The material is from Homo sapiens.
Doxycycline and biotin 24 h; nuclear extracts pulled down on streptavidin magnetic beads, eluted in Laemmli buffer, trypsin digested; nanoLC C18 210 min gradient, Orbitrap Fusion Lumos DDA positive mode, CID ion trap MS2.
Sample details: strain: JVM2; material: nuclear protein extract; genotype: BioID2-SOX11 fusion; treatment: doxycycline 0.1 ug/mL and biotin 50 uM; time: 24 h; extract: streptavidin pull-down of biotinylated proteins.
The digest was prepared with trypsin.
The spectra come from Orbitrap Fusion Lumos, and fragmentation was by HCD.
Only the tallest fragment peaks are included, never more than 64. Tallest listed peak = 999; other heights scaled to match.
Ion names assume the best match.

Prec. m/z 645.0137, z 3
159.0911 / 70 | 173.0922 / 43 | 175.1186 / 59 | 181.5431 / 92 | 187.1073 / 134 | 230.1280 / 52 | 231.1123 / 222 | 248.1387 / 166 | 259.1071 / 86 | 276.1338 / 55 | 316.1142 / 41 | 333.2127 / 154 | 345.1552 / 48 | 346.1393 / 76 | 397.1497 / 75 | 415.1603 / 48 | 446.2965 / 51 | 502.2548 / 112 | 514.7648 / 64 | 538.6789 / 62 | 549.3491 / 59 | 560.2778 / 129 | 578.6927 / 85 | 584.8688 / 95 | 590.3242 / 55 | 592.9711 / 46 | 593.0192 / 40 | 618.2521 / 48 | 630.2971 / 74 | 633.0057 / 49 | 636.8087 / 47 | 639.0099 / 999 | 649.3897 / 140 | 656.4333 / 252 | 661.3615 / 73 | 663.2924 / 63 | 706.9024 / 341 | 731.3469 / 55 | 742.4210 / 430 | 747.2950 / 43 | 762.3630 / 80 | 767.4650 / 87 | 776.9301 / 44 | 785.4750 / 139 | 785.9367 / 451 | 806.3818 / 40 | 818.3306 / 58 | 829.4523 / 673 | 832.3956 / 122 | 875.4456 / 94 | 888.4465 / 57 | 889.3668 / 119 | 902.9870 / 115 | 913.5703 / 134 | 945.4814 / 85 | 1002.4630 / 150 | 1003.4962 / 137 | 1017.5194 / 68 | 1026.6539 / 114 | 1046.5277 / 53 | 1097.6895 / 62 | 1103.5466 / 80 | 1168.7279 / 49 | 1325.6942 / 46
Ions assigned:
ion	m/z
y2	333.2127
y3	446.2965
y5	656.4333
y6	785.4750
y7	913.5703
y8	1026.6539
y9	1097.6895
y9 2+	549.3491
y10	1168.7279
y10 2+	584.8688
y11 2+	649.3897
y12 2+	706.9024
y13 2+	742.4210
y14 2+	785.9367
y15 2+	829.4523
y16 2+	902.9870
b2	276.1338
y1-H2O	187.1073
y6-H2O	767.4650
y14-H2O 2+	776.9301
b2-NH3	259.1071
b3-H2O	345.1552
b3-NH3	346.1393
b6-H2O	618.2521
b7-H2O	747.2950
b8-H2O	818.3306
b9-H2O	889.3668
b12-H2O 2+	630.2971
a2	248.1387
precursor-H2O 3+	639.0099
ADE internal	316.1142
Leading candidate: QFSSADEAALKEPIIKK(cm) (45%) or QFSSADEAALKEPIIK(cm)K (25%)
The doubt is over which residue is modified.
Neutral mass: 1932.019 Da